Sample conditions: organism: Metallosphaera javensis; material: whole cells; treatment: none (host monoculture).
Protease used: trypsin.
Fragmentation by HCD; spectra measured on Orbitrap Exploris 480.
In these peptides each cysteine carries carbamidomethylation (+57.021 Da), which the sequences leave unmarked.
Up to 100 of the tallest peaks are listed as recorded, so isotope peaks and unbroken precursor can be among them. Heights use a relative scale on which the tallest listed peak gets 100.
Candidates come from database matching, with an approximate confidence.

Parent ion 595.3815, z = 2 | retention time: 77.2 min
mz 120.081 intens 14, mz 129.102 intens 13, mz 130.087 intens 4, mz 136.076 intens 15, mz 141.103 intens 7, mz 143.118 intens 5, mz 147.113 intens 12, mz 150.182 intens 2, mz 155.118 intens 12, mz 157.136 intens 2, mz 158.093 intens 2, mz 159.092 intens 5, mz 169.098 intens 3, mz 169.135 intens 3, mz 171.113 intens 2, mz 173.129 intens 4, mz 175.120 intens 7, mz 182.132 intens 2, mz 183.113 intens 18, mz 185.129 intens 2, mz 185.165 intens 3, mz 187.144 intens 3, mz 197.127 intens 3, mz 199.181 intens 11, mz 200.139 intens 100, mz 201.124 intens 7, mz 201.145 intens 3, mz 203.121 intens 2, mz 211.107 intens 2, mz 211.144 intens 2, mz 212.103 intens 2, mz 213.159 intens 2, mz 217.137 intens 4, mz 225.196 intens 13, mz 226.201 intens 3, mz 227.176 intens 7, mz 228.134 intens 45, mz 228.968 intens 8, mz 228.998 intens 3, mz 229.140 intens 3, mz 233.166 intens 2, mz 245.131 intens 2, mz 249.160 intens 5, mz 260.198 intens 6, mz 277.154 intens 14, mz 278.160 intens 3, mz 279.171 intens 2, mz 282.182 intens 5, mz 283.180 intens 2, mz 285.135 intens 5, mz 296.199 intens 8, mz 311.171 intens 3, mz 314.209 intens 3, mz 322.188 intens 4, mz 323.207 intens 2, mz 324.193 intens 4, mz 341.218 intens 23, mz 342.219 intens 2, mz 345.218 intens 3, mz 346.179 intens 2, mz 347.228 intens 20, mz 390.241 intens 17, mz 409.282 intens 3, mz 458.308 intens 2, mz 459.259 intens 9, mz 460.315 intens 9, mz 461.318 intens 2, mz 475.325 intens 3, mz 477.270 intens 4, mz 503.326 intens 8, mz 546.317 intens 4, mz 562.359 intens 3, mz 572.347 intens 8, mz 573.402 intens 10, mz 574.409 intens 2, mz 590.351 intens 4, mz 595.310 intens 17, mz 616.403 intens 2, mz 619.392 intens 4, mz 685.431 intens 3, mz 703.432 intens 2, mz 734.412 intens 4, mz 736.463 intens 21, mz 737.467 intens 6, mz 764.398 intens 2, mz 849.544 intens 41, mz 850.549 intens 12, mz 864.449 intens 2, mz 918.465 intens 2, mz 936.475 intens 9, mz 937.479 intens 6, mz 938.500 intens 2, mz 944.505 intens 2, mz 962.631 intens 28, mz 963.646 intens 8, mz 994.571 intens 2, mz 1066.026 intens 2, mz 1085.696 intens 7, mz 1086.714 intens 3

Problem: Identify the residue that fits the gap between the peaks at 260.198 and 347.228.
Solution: gap=87.030; residue=serine (S); residue mass=87.032

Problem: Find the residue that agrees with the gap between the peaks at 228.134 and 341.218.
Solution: With a residue mass of 113.084, leucine or isoleucine (L/I) matches the gap of 113.084.

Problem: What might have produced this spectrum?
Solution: NLILYLLSLK
Confidence: almost certain, 99%
Alternatives: none

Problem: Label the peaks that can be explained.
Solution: 129.102 y1-H2O, 130.087 y1-NH3, 136.076 Y immonium, 147.113 y1, 173.129 internal-LS-CO, 183.113 internal-LS-H2O, 199.181 internal-LI-CO, 200.139 a2, 201.124 internal-LS, 201.145 a2 iso1, 211.107 b2-NH3, 227.176 internal-LI, 228.134 b2, 229.140 b2 iso1, 249.160 internal-LY-CO, 260.198 y2, 277.154 internal-LY, 278.160 internal-LY iso1, 296.199 internal-LLS-H2O, 314.209 internal-LLS, 323.207 b3-H2O, 324.193 b3-NH3, 341.218 b3, 342.219 b3 iso1, 347.228 y3, 390.241 internal-ILY, 460.315 y4, 461.318 y4 iso1, 477.270 internal-YLLS, 503.326 internal-LILY, 573.402 y5, 574.409 y5 iso1, 736.463 y6, 737.467 y6 iso1, 849.544 y7, 850.549 y7 iso1, 962.631 y8

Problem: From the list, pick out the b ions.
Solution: b2 and b3.

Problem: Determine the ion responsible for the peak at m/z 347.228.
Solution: The peak at m/z 347.228 belongs to y3, i.e. the last 3 residues (SLK), charge 1+.